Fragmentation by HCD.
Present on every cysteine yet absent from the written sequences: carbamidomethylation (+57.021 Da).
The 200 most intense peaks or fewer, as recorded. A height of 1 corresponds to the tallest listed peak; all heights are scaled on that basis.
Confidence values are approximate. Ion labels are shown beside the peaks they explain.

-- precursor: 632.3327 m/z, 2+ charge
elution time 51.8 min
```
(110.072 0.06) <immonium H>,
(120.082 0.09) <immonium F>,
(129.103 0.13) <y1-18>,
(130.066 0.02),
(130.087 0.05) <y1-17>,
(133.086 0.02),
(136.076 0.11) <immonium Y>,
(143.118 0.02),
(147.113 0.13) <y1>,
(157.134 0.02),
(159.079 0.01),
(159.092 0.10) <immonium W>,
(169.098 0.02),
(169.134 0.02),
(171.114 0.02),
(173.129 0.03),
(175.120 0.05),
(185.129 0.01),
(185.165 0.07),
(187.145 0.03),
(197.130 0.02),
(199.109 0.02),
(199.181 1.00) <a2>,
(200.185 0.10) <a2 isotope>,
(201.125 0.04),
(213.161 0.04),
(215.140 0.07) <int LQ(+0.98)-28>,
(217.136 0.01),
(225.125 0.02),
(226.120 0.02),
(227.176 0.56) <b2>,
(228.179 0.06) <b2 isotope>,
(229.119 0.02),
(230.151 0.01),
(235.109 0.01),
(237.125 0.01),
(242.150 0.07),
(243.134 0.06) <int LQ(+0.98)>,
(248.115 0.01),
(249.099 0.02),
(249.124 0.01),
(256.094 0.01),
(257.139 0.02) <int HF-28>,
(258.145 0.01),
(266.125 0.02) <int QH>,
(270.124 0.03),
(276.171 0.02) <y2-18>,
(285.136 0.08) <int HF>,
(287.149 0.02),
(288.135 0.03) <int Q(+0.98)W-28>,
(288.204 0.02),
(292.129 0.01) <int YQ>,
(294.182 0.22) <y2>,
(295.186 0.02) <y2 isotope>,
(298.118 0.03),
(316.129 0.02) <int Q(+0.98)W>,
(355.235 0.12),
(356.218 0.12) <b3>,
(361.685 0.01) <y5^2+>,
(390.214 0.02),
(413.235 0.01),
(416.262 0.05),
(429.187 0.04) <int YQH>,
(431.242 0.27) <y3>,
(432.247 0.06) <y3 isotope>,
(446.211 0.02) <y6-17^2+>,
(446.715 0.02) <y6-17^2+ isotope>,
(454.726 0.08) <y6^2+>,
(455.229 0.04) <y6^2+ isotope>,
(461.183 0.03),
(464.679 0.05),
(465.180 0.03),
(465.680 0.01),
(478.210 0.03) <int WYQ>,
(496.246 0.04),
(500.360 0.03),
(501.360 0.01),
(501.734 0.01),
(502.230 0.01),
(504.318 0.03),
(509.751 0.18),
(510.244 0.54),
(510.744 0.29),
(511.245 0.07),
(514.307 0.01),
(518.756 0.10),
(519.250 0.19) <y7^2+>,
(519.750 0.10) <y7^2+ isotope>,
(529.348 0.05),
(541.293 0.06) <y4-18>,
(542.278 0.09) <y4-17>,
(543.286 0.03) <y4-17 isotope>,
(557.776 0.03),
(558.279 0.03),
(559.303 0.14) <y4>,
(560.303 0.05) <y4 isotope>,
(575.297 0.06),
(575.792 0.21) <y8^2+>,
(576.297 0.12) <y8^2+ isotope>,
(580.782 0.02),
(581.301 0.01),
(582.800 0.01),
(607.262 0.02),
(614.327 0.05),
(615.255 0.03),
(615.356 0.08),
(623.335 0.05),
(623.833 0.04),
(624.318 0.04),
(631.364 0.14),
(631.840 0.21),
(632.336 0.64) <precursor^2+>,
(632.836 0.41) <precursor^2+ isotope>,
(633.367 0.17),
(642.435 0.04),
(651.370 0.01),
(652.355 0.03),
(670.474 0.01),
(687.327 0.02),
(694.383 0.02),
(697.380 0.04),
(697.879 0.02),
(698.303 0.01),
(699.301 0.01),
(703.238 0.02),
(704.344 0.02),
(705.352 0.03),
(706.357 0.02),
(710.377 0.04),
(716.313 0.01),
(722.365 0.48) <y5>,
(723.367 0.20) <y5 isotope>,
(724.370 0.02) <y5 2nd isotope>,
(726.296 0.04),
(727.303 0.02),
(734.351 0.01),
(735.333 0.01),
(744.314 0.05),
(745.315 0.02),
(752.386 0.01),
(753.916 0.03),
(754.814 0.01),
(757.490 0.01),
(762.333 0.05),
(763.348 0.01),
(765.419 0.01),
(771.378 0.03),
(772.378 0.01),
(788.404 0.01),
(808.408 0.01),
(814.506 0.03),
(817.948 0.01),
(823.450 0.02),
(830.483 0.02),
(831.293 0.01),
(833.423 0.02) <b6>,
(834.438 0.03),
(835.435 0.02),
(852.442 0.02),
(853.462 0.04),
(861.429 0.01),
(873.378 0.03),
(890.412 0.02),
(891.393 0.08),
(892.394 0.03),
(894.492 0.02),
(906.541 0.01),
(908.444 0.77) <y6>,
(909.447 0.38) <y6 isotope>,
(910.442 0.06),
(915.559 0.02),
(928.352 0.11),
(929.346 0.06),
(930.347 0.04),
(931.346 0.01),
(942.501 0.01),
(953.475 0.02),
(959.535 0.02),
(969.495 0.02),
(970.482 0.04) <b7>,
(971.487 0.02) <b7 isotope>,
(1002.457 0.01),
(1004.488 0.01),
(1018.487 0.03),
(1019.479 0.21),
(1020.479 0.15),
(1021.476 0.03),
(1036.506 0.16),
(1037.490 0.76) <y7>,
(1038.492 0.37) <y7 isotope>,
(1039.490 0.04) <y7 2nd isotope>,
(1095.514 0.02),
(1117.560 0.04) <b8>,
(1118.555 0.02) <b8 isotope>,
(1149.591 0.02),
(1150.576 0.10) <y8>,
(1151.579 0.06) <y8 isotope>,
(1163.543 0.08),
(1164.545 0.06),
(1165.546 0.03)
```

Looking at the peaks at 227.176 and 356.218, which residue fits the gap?
It works out to 129.042, which fits glutamine (Q) with deamidation (residue mass 129.043).

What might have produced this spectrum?
LLQ(+0.98)WYQHFK, 99%

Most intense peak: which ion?
The peak at m/z 199.181 belongs to a2, i.e. the first 2 residues (LL), charge 1+, minus CO.